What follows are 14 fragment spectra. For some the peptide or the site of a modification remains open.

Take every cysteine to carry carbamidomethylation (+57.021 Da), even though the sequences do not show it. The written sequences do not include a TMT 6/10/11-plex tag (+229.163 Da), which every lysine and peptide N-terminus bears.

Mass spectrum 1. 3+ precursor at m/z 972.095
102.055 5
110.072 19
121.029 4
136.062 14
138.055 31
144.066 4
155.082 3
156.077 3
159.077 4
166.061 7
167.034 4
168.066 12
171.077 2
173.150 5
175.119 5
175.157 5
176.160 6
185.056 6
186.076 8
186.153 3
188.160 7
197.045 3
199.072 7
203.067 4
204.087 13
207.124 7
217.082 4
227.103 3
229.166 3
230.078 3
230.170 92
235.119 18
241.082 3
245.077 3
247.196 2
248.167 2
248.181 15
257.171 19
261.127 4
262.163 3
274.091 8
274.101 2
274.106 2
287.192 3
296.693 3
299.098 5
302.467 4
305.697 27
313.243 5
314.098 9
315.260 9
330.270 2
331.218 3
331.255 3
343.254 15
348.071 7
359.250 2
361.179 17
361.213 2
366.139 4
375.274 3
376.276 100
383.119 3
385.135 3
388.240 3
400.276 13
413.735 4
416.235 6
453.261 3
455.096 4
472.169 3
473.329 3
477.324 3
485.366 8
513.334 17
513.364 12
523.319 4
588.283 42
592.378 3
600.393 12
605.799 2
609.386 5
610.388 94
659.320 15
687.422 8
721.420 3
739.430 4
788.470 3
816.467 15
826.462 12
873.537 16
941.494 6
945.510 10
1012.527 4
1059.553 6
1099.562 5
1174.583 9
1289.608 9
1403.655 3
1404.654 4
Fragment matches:
  376.276 y1 +K
  513.334 y2 +H
  257.171 y2^2
  610.388 y3 +P
  305.697 y3^2
  739.430 y4 +E
  826.462 y5 +S
  413.735 y5^2
  941.494 y6 +D
  1012.527 y7 +A
  1099.562 y8 +S
  343.254 b1 +I
  400.276 b2 +G
  513.364 b3 +I
  600.393 b4 +S
  687.422 b5 +S
  816.467 b6 +E
  945.510 b7 +E
  1059.553 b8 +N
  1174.583 b9 +D
  1289.608 b10 +D
  1403.655 b11 +N
  359.250 y1-NH3
  592.378 y3-H2O
  721.420 y4-H2O
  361.213 y4-H2O^2
  605.799 y9-H2O^2
  315.260 a1
  485.366 a3
  788.470 a6
  159.077 int. SA
  185.056 int. DS-H2O
  199.072 int. SE-H2O
  203.067 int. DS
  207.124 int. PH-CO
  217.082 int. SE
  227.103 int. EP
  230.078 int. ND
  235.119 int. PH
  245.077 int. DE
  274.106 int. SAD
  102.055 imm. E
  110.072 imm. H
  230.170 cleaved tag
  1404.654 b11 M+1
Match: IGISSEENDDNS(ph)DESADSEPHK isolated at M+1 - 0.75; alternatively IGISSEENDDNSDES(ph)ADSEPHK isolated at M+1 - 0.25
These differ only in where the modification sits.
Protein's organism: Homo sapiens | Measured neutral mass: 2913.263 Da (M+1 peak)

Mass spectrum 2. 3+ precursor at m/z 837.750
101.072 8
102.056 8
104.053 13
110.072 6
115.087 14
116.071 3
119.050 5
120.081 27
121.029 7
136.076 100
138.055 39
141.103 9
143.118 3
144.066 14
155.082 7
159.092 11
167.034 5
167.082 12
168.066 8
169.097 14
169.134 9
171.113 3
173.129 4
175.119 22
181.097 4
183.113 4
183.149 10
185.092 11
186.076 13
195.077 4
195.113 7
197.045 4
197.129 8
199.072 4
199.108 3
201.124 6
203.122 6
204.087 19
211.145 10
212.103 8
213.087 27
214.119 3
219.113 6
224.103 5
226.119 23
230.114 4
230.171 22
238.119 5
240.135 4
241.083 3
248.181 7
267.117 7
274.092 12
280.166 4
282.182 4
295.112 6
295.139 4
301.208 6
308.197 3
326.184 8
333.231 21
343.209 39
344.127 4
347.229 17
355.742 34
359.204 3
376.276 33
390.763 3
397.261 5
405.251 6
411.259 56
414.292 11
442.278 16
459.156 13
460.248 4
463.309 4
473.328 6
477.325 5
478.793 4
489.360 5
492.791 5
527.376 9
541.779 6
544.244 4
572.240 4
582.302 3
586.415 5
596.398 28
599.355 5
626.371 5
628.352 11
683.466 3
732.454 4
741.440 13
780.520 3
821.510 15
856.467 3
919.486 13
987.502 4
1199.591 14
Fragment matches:
  175.119 y1 +R
  343.209 y3 +PA
  442.278 y4 +V
  628.352 y5 +W
  741.440 y6 +L
  856.467 y7 +D
  987.502 y8 +M
  1199.591 y10 +PD
  301.208 b1 +A
  414.292 b2 +L
  527.376 b3 +L
  919.486 b6 +S(ph)PQ
  326.184 y3-NH3
  596.398 b4-H3PO4
  821.510 b6-H3PO4
  344.127 int. PDM
  459.156 int. PDMD
  572.240 int. PDMDL
  101.072 imm. Q
  104.053 imm. M
  136.076 imm. Y
  159.092 imm. W
  230.171 cleaved tag
Match: ALLS(ph)PQYMVPDMDLWVPAR - 0.99
Cleavages seen: 12 of 18 | Protein's organism: Homo sapiens | Measured neutral mass: 2510.228 Da

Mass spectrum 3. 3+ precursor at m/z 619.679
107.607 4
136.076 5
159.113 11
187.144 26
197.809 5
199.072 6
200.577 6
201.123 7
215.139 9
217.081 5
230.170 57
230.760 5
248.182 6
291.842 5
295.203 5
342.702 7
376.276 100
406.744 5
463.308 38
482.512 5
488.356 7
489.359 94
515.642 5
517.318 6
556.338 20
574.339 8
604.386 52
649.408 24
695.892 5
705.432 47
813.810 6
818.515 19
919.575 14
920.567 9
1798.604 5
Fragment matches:
  376.276 y1 +K
  489.359 y2 +L
  604.386 y3 +D
  705.432 y4 +T
  818.515 y5 +L
  556.338 b3-H3PO4
  342.702 b4-H3PO4^2
  187.144 int. TL-CO
  199.072 int. TD-H2O
  201.123 int. VT
  215.139 int. TL
  217.081 int. TD
  230.170 cleaved tag
Match: RS(ph)TQGVTLTDLK - 0.55; alternatively RST(ph)QGVTLTDLK - 0.40
These differ only in where the modification sits.
Protein's organism: Homo sapiens | Measured neutral mass: 1856.015 Da

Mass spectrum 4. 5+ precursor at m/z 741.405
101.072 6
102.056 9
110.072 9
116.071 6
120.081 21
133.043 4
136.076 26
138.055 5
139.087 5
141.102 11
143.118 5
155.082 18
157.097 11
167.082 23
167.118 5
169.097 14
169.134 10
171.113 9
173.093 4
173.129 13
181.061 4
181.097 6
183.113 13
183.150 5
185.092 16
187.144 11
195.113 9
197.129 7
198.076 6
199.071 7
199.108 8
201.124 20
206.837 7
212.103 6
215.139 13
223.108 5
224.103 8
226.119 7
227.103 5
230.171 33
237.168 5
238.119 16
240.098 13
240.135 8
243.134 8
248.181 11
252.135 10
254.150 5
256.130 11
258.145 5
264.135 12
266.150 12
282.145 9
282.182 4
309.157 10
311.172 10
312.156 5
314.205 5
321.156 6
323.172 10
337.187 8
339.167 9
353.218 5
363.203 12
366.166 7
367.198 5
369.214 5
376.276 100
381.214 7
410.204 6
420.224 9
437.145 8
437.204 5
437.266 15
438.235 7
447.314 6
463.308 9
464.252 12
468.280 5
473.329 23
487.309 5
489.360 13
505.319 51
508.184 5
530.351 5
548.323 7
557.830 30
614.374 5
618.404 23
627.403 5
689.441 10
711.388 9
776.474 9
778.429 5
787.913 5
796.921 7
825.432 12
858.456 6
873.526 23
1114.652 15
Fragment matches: no assignments
Match: none found
Measured neutral mass: 3701.989 Da

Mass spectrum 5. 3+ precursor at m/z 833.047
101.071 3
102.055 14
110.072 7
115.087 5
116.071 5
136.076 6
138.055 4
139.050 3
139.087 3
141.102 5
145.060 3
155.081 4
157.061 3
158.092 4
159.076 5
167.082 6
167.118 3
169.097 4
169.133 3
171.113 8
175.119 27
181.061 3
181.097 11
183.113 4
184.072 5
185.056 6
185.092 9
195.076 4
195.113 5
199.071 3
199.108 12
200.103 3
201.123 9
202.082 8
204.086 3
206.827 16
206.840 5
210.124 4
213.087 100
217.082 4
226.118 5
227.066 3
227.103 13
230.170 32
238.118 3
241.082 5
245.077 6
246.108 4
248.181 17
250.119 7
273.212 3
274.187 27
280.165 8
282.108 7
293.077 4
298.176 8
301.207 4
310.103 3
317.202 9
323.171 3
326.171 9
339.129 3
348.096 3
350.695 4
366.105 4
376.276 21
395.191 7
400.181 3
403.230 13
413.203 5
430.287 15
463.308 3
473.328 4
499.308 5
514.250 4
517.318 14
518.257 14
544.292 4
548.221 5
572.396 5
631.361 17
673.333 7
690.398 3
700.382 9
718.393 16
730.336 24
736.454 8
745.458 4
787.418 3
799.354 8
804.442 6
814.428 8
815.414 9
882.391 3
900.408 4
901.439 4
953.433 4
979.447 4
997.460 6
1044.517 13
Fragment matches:
  175.119 y1 +R
  274.187 y2 +V
  403.230 y3 +E
  518.257 y4 +D
  730.336 y6 +PD
  548.221 y9^2 +PTS(ph)
  317.202 b1 +S
  430.287 b2 +L
  517.318 b3 +S
  631.361 b4 +N
  718.393 b5 +S
  1044.517 b8 +NPD
  158.092 y1-NH3
  799.354 y7-H3PO4
  400.181 y7-H3PO4^2
  900.408 y8-H3PO4
  997.460 y9-H3PO4
  499.308 b3-H2O
  700.382 b5-H2O
  814.428 b6-H2O
  815.414 b6-NH3
  690.398 a5
  246.108 int. SGT
  326.171 int. PDI
  348.096 int. PTS(ph)-H2O
  366.105 int. PTS(ph)
  413.203 int. PDIS
  102.055 imm. E
  230.170 cleaved tag
Match: SLSNSNPDISGTPTS(ph)PDDEVR - 0.98
Cleavages seen: 12 of 20 | Protein's organism: Homo sapiens | Measured neutral mass: 2496.119 Da

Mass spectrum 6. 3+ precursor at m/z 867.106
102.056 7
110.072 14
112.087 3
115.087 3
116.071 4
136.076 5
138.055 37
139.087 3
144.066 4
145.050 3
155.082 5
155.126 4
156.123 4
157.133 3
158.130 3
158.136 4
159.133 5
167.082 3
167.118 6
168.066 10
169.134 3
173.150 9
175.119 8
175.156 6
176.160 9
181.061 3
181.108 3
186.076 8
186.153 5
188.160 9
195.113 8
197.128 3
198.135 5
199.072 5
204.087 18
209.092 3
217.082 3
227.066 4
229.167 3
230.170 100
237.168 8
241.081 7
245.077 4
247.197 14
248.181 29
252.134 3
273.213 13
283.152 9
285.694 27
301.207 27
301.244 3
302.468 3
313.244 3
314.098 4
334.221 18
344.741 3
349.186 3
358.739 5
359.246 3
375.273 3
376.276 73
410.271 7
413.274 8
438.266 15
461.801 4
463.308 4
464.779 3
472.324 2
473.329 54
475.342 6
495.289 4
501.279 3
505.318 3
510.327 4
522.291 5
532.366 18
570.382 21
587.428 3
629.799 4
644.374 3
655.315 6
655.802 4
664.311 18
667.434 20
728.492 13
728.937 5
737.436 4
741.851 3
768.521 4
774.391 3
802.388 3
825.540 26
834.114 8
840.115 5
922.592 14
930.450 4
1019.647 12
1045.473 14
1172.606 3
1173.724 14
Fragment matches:
  376.276 y1 +K
  475.342 y2 +V
  532.366 y3 +G
  728.492 y5 +PV
  825.540 y6 +P
  413.274 y6^2
  922.592 y7 +P
  461.801 y7^2
  1019.647 y8 +P
  510.327 y8^2
  1173.724 y10 +PG
  301.207 b1 +A
  438.266 b2 +H
  495.289 b3 +G
  655.315 b4 +C
  802.388 b5 +F
  930.450 b6 +Q
  1045.473 b7 +D
  629.799 b9^2 +GR
  359.246 y1-NH3
  664.311 b10-H3PO4^2
  273.213 a1
  410.271 a2
  774.391 a5
  834.114 p-H3PO4^3
  252.134 int. PGP
  349.186 int. PGPP
  110.072 imm. H
  112.087 imm. R-NH3
  230.170 cleaved tag
Match: AHGCFQDGRS(ph)PGPPPPVGVK isolated at M+1 - 0.99
Cleavages seen: 16 of 19 | Protein's organism: Homo sapiens | Measured neutral mass: 2598.296 Da (M+1 peak)

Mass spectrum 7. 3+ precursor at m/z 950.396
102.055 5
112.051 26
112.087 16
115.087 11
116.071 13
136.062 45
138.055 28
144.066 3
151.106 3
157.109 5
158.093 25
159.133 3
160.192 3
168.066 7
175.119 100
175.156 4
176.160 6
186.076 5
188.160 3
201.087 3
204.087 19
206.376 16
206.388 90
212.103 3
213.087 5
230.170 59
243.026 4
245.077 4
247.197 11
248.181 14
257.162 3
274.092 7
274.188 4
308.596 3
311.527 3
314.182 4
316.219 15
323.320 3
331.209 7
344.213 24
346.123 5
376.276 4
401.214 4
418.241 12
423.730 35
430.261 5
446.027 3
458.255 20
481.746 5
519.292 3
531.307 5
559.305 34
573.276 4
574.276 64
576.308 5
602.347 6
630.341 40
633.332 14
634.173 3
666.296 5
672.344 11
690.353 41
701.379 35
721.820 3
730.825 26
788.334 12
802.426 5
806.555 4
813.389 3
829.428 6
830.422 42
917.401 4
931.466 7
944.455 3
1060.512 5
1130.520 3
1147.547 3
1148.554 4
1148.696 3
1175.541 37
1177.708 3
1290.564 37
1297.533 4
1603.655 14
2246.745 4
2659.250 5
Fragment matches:
  175.119 y1 +R
  274.188 y2 +V
  331.209 y3 +G
  418.241 y4 +S
  519.292 y5 +T
  576.308 y6 +G
  633.332 y7 +G
  690.353 y8 +G
  423.730 y9^2 +R
  1147.547 y12 +GED
  574.276 y12^2
  344.213 b1 +N
  458.255 b2 +N
  559.305 b3 +T
  630.341 b4 +A
  701.379 b5 +A
  830.422 b6 +E
  931.466 b7 +T
  1060.512 b8 +E
  1175.541 b9 +D
  1290.564 b10 +D
  157.109 y1-H2O
  158.093 y1-NH3
  257.162 y2-NH3
  314.182 y3-NH3
  401.214 y4-NH3
  672.344 y8-H2O
  829.428 y9-NH3
  944.455 y10-NH3
  1130.520 y12-NH3
  666.296 y14-H3PO4^2
  730.825 y15-H3PO4^2
  788.334 y16-H3PO4^2
  813.389 b6-NH3
  1603.655 b13-H3PO4
  316.219 a1
  430.261 a2
  531.307 a3
  602.347 a4
  802.426 a6
  917.401 p-H3PO4^3
  201.087 int. AE
  245.077 int. ED
  346.123 int. TED
  102.055 imm. E
  112.087 imm. R-NH3
  230.170 cleaved tag
  1148.554 y12 M+1
Match: NNTAAETEDDES(ph)DGEDRGGGTSGVR isolated at M+1 - 0.99
Cleavages seen: 20 of 24 | Measured neutral mass: 2848.166 Da (M+1 peak)

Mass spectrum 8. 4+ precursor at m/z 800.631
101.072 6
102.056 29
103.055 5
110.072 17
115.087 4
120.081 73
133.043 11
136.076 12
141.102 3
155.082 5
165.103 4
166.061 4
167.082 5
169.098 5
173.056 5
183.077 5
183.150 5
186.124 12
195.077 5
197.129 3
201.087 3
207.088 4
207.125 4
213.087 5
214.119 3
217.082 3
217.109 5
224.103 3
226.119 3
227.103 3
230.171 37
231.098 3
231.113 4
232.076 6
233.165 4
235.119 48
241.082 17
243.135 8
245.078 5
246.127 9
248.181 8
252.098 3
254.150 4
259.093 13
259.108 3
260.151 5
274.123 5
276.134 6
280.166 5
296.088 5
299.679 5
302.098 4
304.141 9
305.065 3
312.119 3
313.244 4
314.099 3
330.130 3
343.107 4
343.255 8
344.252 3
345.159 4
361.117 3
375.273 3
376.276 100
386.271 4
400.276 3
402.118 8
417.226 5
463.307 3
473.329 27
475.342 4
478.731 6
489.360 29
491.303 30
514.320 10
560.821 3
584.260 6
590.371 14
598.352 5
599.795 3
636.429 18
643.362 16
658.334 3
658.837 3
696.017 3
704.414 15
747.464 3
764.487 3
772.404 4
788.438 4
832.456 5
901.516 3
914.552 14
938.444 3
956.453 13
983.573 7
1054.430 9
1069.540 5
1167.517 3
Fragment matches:
  376.276 y1 +K
  491.303 y2 +D
  590.371 y3 +V
  704.414 y4 +N
  914.552 y6 +PI
  658.334 y9^2 +PHS(ph)
  343.255 b1 +I
  400.276 b2 +G
  514.320 b3 +N
  643.362 b4 +E
  772.404 b5 +E
  1054.430 b7 +S(ph)D
  1167.517 b8 +L
  983.573 y7-H3PO4
  560.821 y8-H3PO4^2
  956.453 b7-H3PO4
  1069.540 b8-H3PO4
  312.119 int. EEA-H2O
  330.130 int. EEA
  343.107 int. EAC-H2O
  345.159 int. ACI
  361.117 int. EAC
  402.118 int. PHS(ph)
  102.056 imm. E
  110.072 imm. H
  133.043 imm. C(cam)
  230.171 cleaved tag
  344.252 b1 M+1
  658.837 y9^2 M+1
Match: IGNEES(ph)DLEEACILPHS(ph)PINVDK isolated at M+2 - 0.99
Cleavages seen: 13 of 22 | Measured neutral mass: 3198.495 Da (M+2 peak)

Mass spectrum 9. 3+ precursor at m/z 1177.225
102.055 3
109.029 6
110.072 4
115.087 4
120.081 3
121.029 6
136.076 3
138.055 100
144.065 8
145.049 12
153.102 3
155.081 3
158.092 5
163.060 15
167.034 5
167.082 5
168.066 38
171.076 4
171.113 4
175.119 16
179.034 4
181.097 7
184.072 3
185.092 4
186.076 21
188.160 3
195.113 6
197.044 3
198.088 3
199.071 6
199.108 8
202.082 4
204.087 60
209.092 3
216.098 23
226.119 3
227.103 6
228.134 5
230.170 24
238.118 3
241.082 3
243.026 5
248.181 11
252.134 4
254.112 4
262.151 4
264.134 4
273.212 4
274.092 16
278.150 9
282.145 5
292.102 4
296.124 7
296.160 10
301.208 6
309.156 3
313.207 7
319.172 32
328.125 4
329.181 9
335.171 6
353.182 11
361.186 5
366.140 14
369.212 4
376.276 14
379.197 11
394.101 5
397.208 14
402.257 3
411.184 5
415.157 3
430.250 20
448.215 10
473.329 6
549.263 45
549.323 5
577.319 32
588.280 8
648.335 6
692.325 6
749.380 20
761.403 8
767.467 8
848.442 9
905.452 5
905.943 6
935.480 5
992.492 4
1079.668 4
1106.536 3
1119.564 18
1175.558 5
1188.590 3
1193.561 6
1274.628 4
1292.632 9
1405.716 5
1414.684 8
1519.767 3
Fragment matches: no assignments
Match: no reliable match
Measured neutral mass: 3528.653 Da

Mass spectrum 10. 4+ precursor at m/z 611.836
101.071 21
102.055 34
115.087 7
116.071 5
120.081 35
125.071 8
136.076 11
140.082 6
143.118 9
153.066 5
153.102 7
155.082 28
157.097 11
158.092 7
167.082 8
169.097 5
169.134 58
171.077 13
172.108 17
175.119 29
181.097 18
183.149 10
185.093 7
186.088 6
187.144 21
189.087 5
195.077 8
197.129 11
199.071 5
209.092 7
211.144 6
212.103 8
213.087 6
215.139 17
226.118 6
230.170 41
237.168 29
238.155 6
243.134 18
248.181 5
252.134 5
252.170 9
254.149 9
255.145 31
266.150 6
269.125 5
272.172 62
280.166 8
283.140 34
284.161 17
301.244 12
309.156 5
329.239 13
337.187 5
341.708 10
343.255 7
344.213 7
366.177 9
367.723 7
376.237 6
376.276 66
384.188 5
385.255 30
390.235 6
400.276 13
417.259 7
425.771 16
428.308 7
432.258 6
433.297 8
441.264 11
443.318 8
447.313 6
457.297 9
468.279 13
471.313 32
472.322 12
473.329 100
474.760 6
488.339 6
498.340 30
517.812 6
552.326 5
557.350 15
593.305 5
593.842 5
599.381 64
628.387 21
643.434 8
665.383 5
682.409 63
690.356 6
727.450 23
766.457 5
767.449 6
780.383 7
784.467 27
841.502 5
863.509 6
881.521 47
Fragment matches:
  175.119 y1 +R
  272.172 y2 +P
  385.255 y3 +L
  498.340 y4 +L
  727.450 y6 +QT
  784.467 y7 +G
  881.521 y8 +P
  441.264 y8^2
  343.255 b1 +L
  400.276 b2 +G
  471.313 b3 +A
  780.383 b5 +QT(ph)
  158.092 y1-NH3
  255.145 y2-NH3
  766.457 y7-H2O
  767.449 y7-NH3
  863.509 y8-H2O
  432.258 y8-H2O^2
  682.409 b5-H3PO4
  443.318 a3
  254.149 int. PVG
  283.140 int. PGQ
  384.188 int. PGQT
  101.071 imm. Q
  102.055 imm. E
  230.170 cleaved tag
  472.322 b3 M+1
Match: LGAQT(ph)PVGVSTLEPGQTLLPR isolated at M+1 - 0.99
Cleavages seen: 11 of 20 | Protein's organism: Homo sapiens | Measured neutral mass: 2443.315 Da (M+1 peak)

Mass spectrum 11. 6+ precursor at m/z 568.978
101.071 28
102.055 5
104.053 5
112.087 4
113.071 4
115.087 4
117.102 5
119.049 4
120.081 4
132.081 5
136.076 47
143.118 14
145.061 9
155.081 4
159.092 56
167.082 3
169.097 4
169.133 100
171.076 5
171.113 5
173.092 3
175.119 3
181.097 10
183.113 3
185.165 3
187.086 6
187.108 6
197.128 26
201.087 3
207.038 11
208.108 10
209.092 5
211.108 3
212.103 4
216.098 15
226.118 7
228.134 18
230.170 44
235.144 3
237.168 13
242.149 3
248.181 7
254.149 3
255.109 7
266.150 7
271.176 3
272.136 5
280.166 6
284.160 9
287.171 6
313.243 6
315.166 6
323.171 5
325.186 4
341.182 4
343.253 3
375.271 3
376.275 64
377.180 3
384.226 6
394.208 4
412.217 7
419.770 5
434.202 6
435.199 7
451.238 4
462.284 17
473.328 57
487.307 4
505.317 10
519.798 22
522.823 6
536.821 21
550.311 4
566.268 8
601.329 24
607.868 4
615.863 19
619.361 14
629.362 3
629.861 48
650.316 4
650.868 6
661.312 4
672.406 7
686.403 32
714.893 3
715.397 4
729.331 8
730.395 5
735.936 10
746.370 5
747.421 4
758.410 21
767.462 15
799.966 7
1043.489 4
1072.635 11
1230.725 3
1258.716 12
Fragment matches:
  376.275 y1 +K
  473.328 y2 +P
  237.168 y2^2
  341.182 y7^3
  650.316 y9^2 +YD
  343.253 b1 +L
  419.770 b5^2
  1072.635 b7 +YA
  536.821 b7^2
  1258.716 b8 +W
  629.861 b8^2
  686.403 b9^2 +I
  735.936 b10^2 +V
  799.966 b11^2 +Q
  767.462 y6-H3PO4
  462.284 y7-H3PO4^2
  519.798 y8-H3PO4^2
  601.329 y9-H3PO4^2
  650.868 y10-H3PO4^2
  714.893 y12-H3PO4^2
  758.410 y13-H3PO4^2
  1230.725 a8
  143.118 int. AV-CO
  145.061 int. SG
  155.081 int. PG
  169.097 int. VS-H2O
  169.133 int. PV-CO
  171.113 int. AV
  187.108 int. VS
  197.128 int. PV
  216.098 int. SGA
  226.118 int. QP
  228.134 int. VQ
  266.150 int. PVS-H2O
  272.136 int. DR
  284.160 int. PVS
  315.166 int. VSGA
  325.186 int. VQP
  412.217 int. QPVS
  435.199 int. YDR
  101.071 imm. Q
  102.055 imm. E
  112.087 imm. R-NH3
  136.076 imm. Y
  159.092 imm. W
  230.170 cleaved tag
  715.397 y12-H3PO4^2 M+1
Match: LIRPEYAWIVQPVSGAVYDRPGAS(ph)PK isolated at M+1 - 0.99
Cleavages seen: 11 of 25 | Protein's organism: Homo sapiens | Measured neutral mass: 3407.824 Da (M+1 peak)

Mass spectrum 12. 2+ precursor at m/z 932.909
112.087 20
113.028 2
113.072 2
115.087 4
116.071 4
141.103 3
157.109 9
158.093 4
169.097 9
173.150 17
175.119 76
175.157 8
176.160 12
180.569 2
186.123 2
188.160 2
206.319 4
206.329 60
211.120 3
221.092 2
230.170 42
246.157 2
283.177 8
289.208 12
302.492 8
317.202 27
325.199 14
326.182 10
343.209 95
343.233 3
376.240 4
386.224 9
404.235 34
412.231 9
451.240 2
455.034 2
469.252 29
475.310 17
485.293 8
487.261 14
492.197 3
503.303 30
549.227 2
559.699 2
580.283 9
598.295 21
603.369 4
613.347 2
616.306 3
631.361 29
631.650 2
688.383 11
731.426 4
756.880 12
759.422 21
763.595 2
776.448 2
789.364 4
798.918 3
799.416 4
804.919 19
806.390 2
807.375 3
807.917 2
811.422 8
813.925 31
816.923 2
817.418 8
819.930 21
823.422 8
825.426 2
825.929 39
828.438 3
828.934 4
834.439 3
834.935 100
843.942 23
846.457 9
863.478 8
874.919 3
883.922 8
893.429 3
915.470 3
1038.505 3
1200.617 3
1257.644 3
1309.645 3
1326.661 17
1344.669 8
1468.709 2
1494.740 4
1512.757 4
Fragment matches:
  175.119 y1 +R
  246.157 y2 +A
  343.209 y3 +P
  317.202 b1 +S
  404.235 b2 +S
  503.303 b3 +V
  631.361 b4 +Q
  688.383 b5 +G
  759.422 b6 +A
  846.457 b7 +S
  157.109 y1-H2O
  158.093 y1-NH3
  325.199 y3-H2O
  326.182 y3-NH3
  412.231 y4-H3PO4
  492.197 y4-H2O
  469.252 y5-H3PO4
  598.295 y6-H3PO4
  386.224 b2-H2O
  485.293 b3-H2O
  613.347 b4-H2O
  828.438 b7-H2O
  915.470 b8-H3PO4
  1200.617 b10-H3PO4
  1257.644 b11-H3PO4
  289.208 a1
  376.240 a2
  475.310 a3
  603.369 a4
  731.426 a6
  883.922 p-H3PO4^2
  141.103 int. PA-CO
  169.097 int. PA
  112.087 imm. R-NH3
  230.170 cleaved tag
Match: SSVQGASS(ph)REGS(ph)PAR - 0.85; alternatively SSVQGAS(ph)SREGS(ph)PAR - 0.15
These differ only in where the modification sits.
Cleavages seen: 10 of 14 | Protein's organism: Homo sapiens | Measured neutral mass: 1863.803 Da

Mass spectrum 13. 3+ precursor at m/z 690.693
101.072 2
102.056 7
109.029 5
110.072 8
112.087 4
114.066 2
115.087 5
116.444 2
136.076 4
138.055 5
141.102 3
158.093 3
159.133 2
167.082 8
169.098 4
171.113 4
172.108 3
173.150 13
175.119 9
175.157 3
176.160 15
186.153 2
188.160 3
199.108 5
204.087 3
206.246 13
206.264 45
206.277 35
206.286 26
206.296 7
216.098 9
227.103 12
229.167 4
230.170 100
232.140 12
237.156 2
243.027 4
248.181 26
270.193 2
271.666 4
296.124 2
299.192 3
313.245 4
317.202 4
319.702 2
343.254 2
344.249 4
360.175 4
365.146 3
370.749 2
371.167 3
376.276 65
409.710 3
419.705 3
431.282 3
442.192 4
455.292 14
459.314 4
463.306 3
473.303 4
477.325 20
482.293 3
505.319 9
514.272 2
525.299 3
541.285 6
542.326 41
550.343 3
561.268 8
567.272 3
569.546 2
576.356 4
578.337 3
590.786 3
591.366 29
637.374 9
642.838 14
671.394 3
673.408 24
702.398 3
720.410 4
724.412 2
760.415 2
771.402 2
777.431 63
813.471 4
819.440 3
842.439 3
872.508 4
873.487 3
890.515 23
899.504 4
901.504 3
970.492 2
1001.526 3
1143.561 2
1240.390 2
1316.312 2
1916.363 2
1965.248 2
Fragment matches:
  376.276 y1 +K
  477.325 y2 +T
  591.366 y3 +N
  720.410 y4 +E
  777.431 y5 +G
  890.515 y6 +I
  317.202 b1 +S
  473.303 b2 +R
  237.156 b2^2
  590.786 b8^2
  459.314 y2-H2O
  702.398 y4-H2O
  872.508 y6-H2O
  873.487 y6-NH3
  455.292 b2-H2O
  542.326 b3-H3PO4
  271.666 b3-H3PO4^2
  360.175 b4-H2O^2
  442.192 int. PESQ
  101.072 imm. Q
  102.056 imm. E
  112.087 imm. R-NH3
  230.170 cleaved tag
Match: SRS(ph)PESQVIGENTK - 0.95
Cleavages seen: 8 of 13 | Measured neutral mass: 2069.057 Da

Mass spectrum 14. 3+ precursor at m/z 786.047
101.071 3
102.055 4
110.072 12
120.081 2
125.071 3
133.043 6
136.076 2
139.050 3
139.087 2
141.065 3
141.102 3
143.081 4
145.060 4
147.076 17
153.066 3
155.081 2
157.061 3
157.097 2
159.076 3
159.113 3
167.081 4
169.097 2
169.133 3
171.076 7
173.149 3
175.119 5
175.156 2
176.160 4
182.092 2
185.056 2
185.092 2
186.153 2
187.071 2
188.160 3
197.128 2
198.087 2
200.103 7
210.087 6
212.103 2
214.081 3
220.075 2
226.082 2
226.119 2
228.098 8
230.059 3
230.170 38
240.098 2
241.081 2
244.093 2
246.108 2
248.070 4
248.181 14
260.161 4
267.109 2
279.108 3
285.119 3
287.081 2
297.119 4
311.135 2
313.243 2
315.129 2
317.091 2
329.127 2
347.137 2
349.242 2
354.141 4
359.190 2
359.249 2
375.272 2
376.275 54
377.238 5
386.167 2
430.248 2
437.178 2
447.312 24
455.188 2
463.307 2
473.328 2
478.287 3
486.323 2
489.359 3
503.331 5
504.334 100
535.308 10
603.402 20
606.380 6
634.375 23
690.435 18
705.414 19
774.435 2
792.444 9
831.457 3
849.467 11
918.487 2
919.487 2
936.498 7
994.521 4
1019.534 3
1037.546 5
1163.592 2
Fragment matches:
  376.275 y1 +K
  447.312 y2 +A
  504.334 y3 +G
  603.402 y4 +V
  690.435 y5 +S
  994.521 y8 +GSC
  377.238 b1 +F
  478.287 b2 +T
  535.308 b3 +G
  634.375 b4 +V
  705.414 b5 +A
  792.444 b6 +S
  849.467 b7 +G
  936.498 b8 +S
  1037.546 b9 +T
  359.249 y1-NH3
  486.323 y3-H2O
  919.487 y7-H2O
  774.435 b6-H2O
  831.457 b7-H2O
  918.487 b8-H2O
  1019.534 b9-H2O
  1163.592 b11-H3PO4
  349.242 a1
  606.380 a4
  141.065 int. TG-H2O
  145.060 int. SG
  157.097 int. GV
  159.076 int. TG
  220.075 int. SC-CO
  228.098 int. GST-H2O
  230.059 int. SC-H2O
  246.108 int. GST
  248.070 int. SC
  329.127 int. CSV-H2O
  347.137 int. CSV
  120.081 imm. F
  133.043 imm. C(cam)
  230.170 cleaved tag
Match: FTGVASGSTGS(ph)TGSCSVGAK - 0.60; alternatively FTGVASGSTGST(ph)GSCSVGAK - 0.20; alternatively FTGVASGSTGSTGS(ph)CSVGAK - 0.15
These differ only in where the modification sits.
Protein's organism: Homo sapiens | Measured neutral mass: 2355.119 Da

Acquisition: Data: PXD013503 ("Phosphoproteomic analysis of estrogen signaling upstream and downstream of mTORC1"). The sample under study is from Homo sapiens. Spectra from Q Exactive.